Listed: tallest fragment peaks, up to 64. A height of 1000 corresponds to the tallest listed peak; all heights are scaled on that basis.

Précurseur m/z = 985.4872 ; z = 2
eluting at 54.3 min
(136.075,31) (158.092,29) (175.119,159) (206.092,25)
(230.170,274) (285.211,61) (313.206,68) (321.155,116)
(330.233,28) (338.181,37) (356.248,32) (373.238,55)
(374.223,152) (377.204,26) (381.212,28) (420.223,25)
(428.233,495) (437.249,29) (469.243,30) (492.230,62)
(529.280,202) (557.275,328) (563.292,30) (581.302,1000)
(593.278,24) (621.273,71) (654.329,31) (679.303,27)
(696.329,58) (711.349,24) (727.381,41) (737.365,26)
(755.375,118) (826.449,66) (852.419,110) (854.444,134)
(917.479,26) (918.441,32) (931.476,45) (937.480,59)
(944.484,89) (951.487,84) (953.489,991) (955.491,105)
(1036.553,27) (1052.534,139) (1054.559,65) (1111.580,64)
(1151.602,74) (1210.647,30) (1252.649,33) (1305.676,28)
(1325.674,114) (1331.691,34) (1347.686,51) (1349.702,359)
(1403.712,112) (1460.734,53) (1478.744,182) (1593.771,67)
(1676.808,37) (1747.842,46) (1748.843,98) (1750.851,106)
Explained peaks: 581.302 = y(5), 953.489 = precursor-CH4SO++, 428.233 = b(2)-CH4SO, 1349.702 = y(13), 557.275 = b(3)-CH4SO, 230.170 = cleaved tag, 1478.744 = y(14), 175.119 = y(1), 1052.534 = y(10), 854.444 = b(6)-CH4SO, 755.375 = b(5)-CH4SO, 321.155 = y(2)-NH3, 1325.674 = b(11)-CH4SO, 852.419 = y(8), 955.491 = b(7)-CH4SO, 951.487 = y(9), 1151.602 = y(11), 621.273 = b(3), 1593.771 = y(15), 1054.559 = b(8)-CH4SO, 1111.580 = b(9)-CH4SO, 492.230 = b(2), 696.329 = y(6), 1460.734 = y(14)-H2O, 338.181 = y(2), 1331.691 = y(13)-H2O, 1252.649 = y(12), 918.441 = b(6), 136.075 = immonium Y, 654.329 = b(4)-CH4SO, 1210.647 = b(10)-CH4SO, 563.292 = y(5)-H2O, 437.249 = y(3), 158.092 = y(1)-NH3, 679.303 = y(6)-NH3, 377.204 = b(1), 420.223 = y(3)-NH3, 593.278 = a(3)
Peptide call: [TMT6plex]-M[Oxidation]DEPTVTVGVDGSVYR
How sure: 99%
Next best: none
Intensity explained: 78%
Precursor neutral mass: 1968.960 Da
Order not shown by the fragments: G9-V10, G12-S13

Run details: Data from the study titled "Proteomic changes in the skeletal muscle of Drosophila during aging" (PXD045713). The sample was obtained from Drosophila melanogaster. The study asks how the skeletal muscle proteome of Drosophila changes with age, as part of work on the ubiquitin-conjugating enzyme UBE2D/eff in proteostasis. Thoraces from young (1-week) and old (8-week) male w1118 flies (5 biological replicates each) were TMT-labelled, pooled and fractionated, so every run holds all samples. Experimental condition: run type: fraction series; strain: w1118; material: thorax (skeletal muscle), male; mixed conditions: age 1 week and 8 weeks; fraction: 5. Proteolytic enzyme: trypsin. The measurements used Orbitrap Fusion as the mass spectrometer and HCD for fragmentation.